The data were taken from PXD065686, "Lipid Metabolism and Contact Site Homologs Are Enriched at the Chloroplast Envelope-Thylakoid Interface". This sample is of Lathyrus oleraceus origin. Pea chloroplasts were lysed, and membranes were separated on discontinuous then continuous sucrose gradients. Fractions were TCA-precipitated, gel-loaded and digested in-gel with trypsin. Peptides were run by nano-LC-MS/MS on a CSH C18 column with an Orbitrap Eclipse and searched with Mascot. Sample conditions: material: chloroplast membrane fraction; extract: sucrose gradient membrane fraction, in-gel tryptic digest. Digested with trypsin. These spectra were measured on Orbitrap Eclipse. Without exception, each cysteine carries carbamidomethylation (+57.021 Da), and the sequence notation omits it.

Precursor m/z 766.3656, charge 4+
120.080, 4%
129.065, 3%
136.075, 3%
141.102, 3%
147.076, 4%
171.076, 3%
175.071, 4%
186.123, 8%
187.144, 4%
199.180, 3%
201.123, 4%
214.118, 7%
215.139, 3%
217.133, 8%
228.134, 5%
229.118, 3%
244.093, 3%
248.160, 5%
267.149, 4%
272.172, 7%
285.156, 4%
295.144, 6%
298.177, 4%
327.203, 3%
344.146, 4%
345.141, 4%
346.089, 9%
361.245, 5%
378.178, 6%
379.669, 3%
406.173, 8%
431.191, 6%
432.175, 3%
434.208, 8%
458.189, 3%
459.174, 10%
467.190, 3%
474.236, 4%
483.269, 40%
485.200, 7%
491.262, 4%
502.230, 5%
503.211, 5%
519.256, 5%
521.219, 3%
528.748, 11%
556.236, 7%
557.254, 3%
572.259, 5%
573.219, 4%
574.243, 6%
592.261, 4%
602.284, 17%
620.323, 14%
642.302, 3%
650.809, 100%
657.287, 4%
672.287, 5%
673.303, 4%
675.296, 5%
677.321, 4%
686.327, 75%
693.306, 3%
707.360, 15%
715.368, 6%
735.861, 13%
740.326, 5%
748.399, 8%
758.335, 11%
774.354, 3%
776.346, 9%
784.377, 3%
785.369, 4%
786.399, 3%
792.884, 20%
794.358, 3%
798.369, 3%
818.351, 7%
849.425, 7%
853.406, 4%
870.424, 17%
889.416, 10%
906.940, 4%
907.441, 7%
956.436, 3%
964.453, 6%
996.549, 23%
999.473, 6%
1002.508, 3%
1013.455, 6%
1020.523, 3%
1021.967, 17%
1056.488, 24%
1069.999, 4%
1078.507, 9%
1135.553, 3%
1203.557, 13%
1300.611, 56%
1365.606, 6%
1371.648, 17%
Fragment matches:
120.080: imm F
136.075: imm Y
147.076: a2
175.071: b2
186.123: internal-NV-CO
187.144: internal-TL-CO
201.123: internal-LD-CO
214.118: internal-NV
215.139: internal-TL
228.134: internal-LN
229.118: internal-LD
244.093: b3-H2O
272.172: y2
285.156: internal-NVA
327.203: internal-LNV
344.146: internal-LDD
345.141: b4-H2O
346.089: internal-DDD
431.191: internal-PFGE
432.175: b5-H2O
434.208: y11^3+
458.189: internal-DDLN
459.174: internal-LDDD
483.269: y4
503.211: b6-H2O
521.219: b6
528.748: y9^2+
574.243: b7-H2O
592.261: b7
602.284: y10^2+
620.323: y5
642.302: y11-NH3^2+
650.809: y11^2+
675.296: b8-H2O
677.321: y12-H2O^2+
686.327: y12^2+
693.306: b8
707.360: y6
735.861: y13^2+
776.346: b9-H2O
784.377: y14-NH3^2+
792.884: y14^2+
794.358: b9
849.425: y15^2+
853.406: y7-NH3
870.424: y7
906.940: y16^2+
907.441: b10
964.453: y17^2+
999.473: y8
1002.508: b11-H2O
1013.455: y18-NH3^2+
1020.523: b11
1021.967: y18^2+
1056.488: y9
1069.999: y19-NH3^2+
1078.507: y19^2+
1135.553: b12
1203.557: y10
1300.611: y11
1365.606: b14
1371.648: y12
Best candidate: SSSTSAATTLLDDDLNVAPFGEYSHPNPR
Match confidence: firm, 99%
Competing matches: none close
Molecular formula: C131H200N36O49
Theoretical neutral mass: 3061.4265 Da
Precursor error: +2.2 ppm
Intensity explained: 76%
Bond coverage: 22 of 28
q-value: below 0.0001
Observed mass: 3061.433 Da